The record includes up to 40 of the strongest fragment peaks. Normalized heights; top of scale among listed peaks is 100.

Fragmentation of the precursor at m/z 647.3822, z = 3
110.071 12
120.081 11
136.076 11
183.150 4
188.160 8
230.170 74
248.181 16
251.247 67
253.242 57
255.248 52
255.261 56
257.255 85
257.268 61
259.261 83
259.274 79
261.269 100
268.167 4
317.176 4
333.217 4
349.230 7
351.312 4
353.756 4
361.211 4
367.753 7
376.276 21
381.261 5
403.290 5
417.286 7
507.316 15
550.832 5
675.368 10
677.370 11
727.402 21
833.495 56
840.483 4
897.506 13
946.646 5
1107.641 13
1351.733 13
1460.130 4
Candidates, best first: {"[+229.1629]-MK[+229.1629]DPLGIGYMK[+229.1629]": "99%"}
Mods: a TMT 6/10/11-plex tag on the N-terminus, a TMT 6/10/11-plex tag on K2 and a TMT 6/10/11-plex tag on K11 | Elemental formula: C80[13C]12H153N16[15N]3O21S2 | Theoretical neutral mass: 1939.1243 Da | Protein match: Solute carrier family 7 (L-type amino acid transporter), member 9 (MGAL_10B087728, A0A8B6DH07)
Peak identities: 136.08 is imm. Y | 230.17 is cleaved tag | 333.22 is a1 | 361.21 is b1 | 376.28 is y1 | 507.32 is y2 | 550.83 is b6(2+) | 727.40 is y4 | 833.50 is b3 | 840.48 is y5 | 897.51 is y6 | 1107.64 is y8

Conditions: Species sampled: Mytilus galloprovincialis. Experimental condition: material: oocytes; multiplexed conditions: seawater control, DMSO 1.5 M, ethylene glycol 1.5 M, each cryoprotectant with flash freezing or monitored slow freezing; fraction: 8. Digest: trypsin. Acquired on LTQ Orbitrap Elite.